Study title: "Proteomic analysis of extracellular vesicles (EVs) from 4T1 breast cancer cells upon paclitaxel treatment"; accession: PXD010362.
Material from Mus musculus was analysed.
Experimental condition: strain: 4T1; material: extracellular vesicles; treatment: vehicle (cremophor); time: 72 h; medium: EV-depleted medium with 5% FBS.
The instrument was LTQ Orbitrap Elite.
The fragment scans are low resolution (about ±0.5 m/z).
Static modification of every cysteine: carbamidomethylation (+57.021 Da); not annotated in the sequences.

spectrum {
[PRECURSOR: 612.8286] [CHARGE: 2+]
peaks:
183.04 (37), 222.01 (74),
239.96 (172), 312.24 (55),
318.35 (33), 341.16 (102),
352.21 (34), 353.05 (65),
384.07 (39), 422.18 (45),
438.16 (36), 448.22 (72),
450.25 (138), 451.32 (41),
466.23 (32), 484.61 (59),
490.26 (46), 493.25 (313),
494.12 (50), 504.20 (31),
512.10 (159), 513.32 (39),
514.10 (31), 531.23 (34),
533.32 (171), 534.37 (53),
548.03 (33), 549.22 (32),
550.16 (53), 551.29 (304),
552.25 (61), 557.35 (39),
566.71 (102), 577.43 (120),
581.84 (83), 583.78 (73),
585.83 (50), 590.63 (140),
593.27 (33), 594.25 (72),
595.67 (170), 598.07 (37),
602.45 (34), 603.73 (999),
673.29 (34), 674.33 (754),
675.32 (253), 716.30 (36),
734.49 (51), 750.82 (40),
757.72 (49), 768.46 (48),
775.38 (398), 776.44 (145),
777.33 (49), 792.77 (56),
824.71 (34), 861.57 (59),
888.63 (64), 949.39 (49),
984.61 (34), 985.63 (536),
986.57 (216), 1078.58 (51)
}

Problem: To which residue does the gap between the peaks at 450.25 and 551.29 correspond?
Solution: Measured gap 101.04 versus residue mass 101.05: a match to threonine (T).

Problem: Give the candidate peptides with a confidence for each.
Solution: [Ammonia-loss]-QKPITPETAEK
Probability correct: 0.99

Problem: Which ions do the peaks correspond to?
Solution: parent-H2O²⁺ at 603.73, y6 at 674.33, y9 at 985.63, y7 at 775.38, y9²⁺ at 493.25, b5 at 551.29, y6 13C at 675.32, y9 13C at 986.57, b2 at 239.96, b5-H2O at 533.32, y7 13C at 776.44, b4 at 450.25, y5 at 577.43, y4 at 448.22, b5 13C at 552.25, b10 at 1078.58, a4 at 422.18, b4 13C at 451.32, y10²⁺ at 557.35